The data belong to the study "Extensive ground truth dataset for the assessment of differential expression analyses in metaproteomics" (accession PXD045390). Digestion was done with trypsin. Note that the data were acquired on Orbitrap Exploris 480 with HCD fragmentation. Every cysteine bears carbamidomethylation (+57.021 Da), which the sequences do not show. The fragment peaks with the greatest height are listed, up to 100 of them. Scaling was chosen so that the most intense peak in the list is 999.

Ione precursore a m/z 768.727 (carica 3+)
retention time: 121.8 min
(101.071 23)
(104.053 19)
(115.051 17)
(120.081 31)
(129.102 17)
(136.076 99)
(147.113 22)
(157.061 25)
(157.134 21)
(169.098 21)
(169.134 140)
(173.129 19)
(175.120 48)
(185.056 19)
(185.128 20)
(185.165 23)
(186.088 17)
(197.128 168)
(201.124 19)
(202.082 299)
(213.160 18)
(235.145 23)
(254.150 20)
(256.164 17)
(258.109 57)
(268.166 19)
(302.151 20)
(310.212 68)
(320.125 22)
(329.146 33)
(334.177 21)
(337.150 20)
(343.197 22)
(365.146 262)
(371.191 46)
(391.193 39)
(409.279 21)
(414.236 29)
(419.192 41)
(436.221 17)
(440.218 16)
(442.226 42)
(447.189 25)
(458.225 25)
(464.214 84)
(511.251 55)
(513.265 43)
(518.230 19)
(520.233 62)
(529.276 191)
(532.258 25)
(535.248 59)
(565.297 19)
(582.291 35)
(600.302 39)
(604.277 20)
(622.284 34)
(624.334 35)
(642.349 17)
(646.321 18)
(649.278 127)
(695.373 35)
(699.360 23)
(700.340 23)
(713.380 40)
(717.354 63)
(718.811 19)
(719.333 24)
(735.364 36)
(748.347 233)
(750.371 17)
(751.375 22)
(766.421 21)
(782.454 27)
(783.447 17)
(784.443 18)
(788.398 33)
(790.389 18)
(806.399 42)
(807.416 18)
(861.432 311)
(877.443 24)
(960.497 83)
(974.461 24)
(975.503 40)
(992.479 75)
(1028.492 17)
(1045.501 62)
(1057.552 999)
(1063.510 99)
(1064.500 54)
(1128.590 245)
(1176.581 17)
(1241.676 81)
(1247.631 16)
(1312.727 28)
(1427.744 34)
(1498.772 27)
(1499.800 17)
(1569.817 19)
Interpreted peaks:
| m/z | ion |
|---|---|
| 136.076 | Imm-Y |
| 157.134 | int(IA-CO) |
| 169.098 | int(AP) |
| 169.134 | int(PV-CO) |
| 173.129 | int(SI-CO) |
| 175.120 | y1 |
| 185.056 | b2-NH3 |
| 185.128 | int(IA) |
| 185.165 | int(VI-CO) |
| 197.128 | int(PV) |
| 201.124 | int(SI) |
| 202.082 | b2 |
| 213.160 | int(VI) |
| 256.164 | int(IAA) |
| 258.109 | int(AAD) |
| 268.166 | int(APV) |
| 310.212 | int(PVI) |
| 329.146 | int(AADA) |
| 334.177 | int(YVA) |
| 337.150 | a3 |
| 343.197 | int(ASIA) |
| 365.146 | b3 |
| 371.191 | int(IAAD) |
| 391.193 | y3 |
| 409.279 | int(PVIV) |
| 436.221 | a4 |
| 447.189 | b4-NH3 |
| 464.214 | b4 |
| 518.230 | b5-NH3 |
| 520.233 | y4 |
| 529.276 | y9^2+ |
| 535.248 | b5 |
| 604.277 | b6-H2O |
| 622.284 | b6 |
| 649.278 | y5 |
| 717.354 | b7-H2O |
| 735.364 | b7 |
| 748.347 | y6 |
| 788.398 | b8-H2O |
| 806.399 | b8 |
| 861.432 | y7 |
| 877.443 | b9 |
| 960.497 | y8 |
| 974.461 | b10-H2O |
| 992.479 | b10 |
| 1045.501 | b11-H2O |
| 1057.552 | y9 |
| 1063.510 | b11 |
| 1128.590 | y10 |
| 1176.581 | b12 |
| 1241.676 | y11 |
| 1247.631 | b13 |
| 1312.727 | y12 |
| 1427.744 | y13 |
| 1498.772 | y14 |
| 1569.817 | y15 |
Possible identities:
#1 SNYVASIAADALAPVIVEESER (0.75)
#2 SNYVASIAADALAPLVVEESER (0.20)
Another sequence also explains some of the peaks.